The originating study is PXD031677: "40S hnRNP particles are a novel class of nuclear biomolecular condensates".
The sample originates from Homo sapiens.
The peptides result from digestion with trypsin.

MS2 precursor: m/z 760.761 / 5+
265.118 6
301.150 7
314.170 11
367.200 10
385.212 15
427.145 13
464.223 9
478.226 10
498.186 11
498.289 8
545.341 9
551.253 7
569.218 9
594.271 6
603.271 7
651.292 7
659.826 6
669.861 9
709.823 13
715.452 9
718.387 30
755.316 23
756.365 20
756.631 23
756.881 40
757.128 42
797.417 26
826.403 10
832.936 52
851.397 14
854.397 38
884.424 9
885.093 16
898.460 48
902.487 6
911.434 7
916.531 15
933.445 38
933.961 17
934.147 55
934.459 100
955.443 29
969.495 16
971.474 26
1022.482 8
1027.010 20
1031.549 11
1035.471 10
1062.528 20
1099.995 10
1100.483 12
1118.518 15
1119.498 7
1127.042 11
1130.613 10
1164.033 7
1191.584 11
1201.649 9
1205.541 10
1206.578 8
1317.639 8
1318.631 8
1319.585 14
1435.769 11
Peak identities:
y4: 545.34
y8: 916.53
y9: 1031.55
y10: 1130.61
y11: 1201.65
y12++: 669.86
y13: 1435.77
y13++: 718.39
y15++: 797.42
y16++: 832.94
y17++: 898.46
y19++: 969.50
y20++: 1027.01
y21++: 1062.53
y22++: 1127.04
y23++: 1191.58
b7: 854.40
b8: 955.44
b8++: 478.23
b9: 1118.52
b10: 1205.54
b10++: 603.27
b11: 1319.59
b12++: 709.82
b10-H2O++: 594.27
b11-H2O++: 651.29
a7: 826.40
int(TY): 265.12
int(SNV): 301.15
Putative peptide: SRC[Carbamidomethyl]FGFVTYSNVEEADAAMAASPHAVDGNTVELKR, very high
Formula: C162H251N47O55S2
Theoretical neutral mass: 3798.7730 Da
Intensity explained: 44%
Source protein: Heterogeneous nuclear ribonucleoprotein A0 (HNRNPA0, Q13151)